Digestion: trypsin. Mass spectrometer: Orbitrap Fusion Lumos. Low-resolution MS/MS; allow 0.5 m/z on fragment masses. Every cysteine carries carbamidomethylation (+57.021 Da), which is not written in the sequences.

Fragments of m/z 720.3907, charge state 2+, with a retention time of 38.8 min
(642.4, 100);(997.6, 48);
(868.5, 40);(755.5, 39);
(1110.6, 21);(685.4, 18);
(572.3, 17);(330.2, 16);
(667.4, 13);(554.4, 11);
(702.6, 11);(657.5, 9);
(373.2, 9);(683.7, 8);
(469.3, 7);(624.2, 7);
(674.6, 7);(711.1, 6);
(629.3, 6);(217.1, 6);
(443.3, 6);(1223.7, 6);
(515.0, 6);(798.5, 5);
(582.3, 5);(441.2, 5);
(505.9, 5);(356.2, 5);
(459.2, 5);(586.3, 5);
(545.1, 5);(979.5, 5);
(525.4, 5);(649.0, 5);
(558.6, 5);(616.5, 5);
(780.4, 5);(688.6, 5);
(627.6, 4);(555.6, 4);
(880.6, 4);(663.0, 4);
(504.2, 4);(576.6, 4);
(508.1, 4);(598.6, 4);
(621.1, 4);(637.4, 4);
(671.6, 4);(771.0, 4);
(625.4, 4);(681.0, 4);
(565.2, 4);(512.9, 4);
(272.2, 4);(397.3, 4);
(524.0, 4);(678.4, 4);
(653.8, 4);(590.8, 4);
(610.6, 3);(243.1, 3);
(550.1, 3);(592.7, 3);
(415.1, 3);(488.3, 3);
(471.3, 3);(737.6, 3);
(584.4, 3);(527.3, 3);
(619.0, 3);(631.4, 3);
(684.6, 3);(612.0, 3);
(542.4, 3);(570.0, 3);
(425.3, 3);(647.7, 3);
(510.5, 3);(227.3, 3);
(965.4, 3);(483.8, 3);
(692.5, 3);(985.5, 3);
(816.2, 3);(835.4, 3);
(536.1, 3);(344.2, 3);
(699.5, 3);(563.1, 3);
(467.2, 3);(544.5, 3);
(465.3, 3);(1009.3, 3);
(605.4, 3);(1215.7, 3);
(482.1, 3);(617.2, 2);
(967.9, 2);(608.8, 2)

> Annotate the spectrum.
b2 at 217.1; y2 at 272.2; b3 at 330.2; y3-NH3 at 356.2; y3 at 373.2; b4-H2O at 425.3; b4 at 443.3; y4 at 488.3; y5-H2O at 527.3; b5-H2O at 554.4; b5-H2O isotope at 555.6; b5 at 572.3; y6 at 642.4; b6-H2O at 667.4; b6 at 685.4; y7 at 755.5; b7-H2O at 780.4; b7 at 798.5; y8 at 868.5; y9-H2O at 979.5; y9 at 997.6; y10 at 1110.6; y11 at 1223.7

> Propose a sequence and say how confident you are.
- TDLLELLPGDTPR | firm, 99%

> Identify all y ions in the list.
y2, y3, y4, y6, y7, y8, y9, y10 and y11.

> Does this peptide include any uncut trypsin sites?
It has none.

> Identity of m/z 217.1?
For m/z 217.1, the assignment is b2: the first 2 residues (TD), charge 1+.

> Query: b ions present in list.
b2, b3, b4, b5, b6 and b7.